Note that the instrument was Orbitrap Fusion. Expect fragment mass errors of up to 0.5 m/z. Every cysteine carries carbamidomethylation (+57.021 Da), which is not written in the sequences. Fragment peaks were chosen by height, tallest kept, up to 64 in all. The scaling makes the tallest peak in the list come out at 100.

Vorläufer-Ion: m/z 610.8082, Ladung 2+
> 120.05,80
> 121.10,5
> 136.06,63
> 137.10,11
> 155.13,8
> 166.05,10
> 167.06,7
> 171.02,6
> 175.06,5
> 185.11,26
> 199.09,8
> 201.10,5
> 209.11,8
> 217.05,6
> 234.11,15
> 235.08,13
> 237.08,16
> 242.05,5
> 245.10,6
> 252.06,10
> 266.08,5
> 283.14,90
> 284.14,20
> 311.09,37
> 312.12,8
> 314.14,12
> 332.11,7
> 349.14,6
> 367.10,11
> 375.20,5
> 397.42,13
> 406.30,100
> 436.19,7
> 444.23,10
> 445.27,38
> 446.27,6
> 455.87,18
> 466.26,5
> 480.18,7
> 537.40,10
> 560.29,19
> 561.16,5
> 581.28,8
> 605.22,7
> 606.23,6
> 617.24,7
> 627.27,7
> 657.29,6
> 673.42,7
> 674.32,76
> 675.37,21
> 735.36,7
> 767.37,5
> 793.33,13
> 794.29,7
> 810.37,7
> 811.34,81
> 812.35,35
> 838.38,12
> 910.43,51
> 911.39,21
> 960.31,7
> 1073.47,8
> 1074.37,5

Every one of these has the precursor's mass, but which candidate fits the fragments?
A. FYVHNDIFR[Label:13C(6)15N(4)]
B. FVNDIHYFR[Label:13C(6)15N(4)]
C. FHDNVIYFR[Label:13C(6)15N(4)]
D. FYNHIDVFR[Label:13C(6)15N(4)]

FYVHNDIFR[Label:13C(6)15N(4)], choice A.

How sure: 0.99
Fragment matches:
  406.30 y6^2
  283.14 a2
  811.34 y6
  674.32 y5
  136.06 imm. Y
  910.43 y7
  445.27 y3
  311.09 b2
  812.35 y6 13C
  185.11 y1
  911.39 y7 13C
  675.37 y5 13C
  560.29 y4
  455.87 y7^2
  793.33 y6-H2O
  397.42 y6-H2O^2
  314.14 y2-H2O
  537.40 y8^2
  1073.47 y8
  332.11 y2
  657.29 y5-NH3
  446.27 y3 13C
  561.16 y4 13C
  1074.37 y8 13C